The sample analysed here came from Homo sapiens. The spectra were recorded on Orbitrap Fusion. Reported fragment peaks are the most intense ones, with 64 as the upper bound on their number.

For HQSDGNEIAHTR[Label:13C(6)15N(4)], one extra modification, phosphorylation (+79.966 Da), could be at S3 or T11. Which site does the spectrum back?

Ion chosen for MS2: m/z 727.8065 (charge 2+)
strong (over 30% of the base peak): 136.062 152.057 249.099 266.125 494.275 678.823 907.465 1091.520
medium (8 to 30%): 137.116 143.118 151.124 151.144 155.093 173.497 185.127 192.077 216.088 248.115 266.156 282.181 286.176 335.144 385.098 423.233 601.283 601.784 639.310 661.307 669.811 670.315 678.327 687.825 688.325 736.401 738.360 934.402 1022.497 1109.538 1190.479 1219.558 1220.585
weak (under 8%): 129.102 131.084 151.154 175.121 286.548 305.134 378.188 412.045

The ions y4 at 494.275, y8 at 907.465 and y9 at 1022.497 fit S3 and not T11. The site is S3, that is, HQS[Phospho]DGNEIAHTR[Label:13C(6)15N(4)].

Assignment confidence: 99%
Fragment ions:
678.823: parent-98(2+)
1091.520: y10-98
266.125: b2
249.099: b2-17
907.465: y8
494.275: y4
1022.497: y9
248.115: b2-18
185.127: y1
1219.558: y11-98
286.176: y2
736.401: y6
423.233: y3
934.402: b9-98
335.144: b3-98